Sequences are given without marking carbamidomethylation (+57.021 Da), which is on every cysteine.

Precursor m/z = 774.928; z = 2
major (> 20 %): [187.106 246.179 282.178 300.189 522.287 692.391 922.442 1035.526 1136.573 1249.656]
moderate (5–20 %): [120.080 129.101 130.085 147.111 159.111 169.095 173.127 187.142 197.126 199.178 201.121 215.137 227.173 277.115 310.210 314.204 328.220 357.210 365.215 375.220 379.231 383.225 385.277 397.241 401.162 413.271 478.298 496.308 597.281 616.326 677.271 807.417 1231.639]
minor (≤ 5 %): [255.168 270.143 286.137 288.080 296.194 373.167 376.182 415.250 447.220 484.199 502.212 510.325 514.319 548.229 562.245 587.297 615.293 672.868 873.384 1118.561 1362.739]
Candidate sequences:
#1 VSILTIDDGIFEVK: 99%
PTMs: none; Chemical formula: C71H117N15O23; Calculated monoisotopic mass: 1547.8447 Da; Neutral mass: 1547.841 Da; Residues the ladder does not order: V1-S2, G9-I10
Marked peaks: [(120.08, "immonium F"), (129.10, "y1-H2O"), (130.09, "y1-NH3"), (147.11, "y1"), (159.11, "a2"), (169.10, "b2-H2O"), (173.13, "internal SI-CO"), (187.11, "b2"), (187.14, "internal LT-CO"), (197.13, "internal LT-H2O"), (199.18, "internal IL-CO"), (201.12, "internal SI"), (215.14, "internal LT"), (227.17, "internal IL"), (246.18, "y2"), (277.12, "internal FE"), (282.18, "b3-H2O"), (286.14, "internal DGI"), (288.08, "internal DDG"), (296.19, "internal SIL-H2O"), (300.19, "b3"), (310.21, "internal ILT-H2O"), (314.20, "internal SIL"), (328.22, "internal ILT"), (357.21, "y3-H2O"), (375.22, "y3"), (376.18, "internal FEV"), (385.28, "a4"), (401.16, "internal IDDG"), (413.27, "b4"), (415.25, "internal SILT"), (447.22, "internal GIFE"), (496.31, "b5-H2O"), (514.32, "b5"), (522.29, "y4"), (616.33, "y11-H2O²⁺"), (672.87, "y12-H2O²⁺"), (692.39, "y6"), (807.42, "y7"), (922.44, "y8"), (1035.53, "y9"), (1118.56, "y10-H2O"), (1136.57, "y10"), (1231.64, "y11-H2O"), (1249.66, "y11"), (1362.74, "y12")]

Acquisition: Sample from Homo sapiens. Synthetic kallikrein peptides and digested biological samples (seminal plasma, sweat) analysed on Q Exactive Plus; KLK4 immunoenrichment of seminal plasma. Fragmentation by HCD.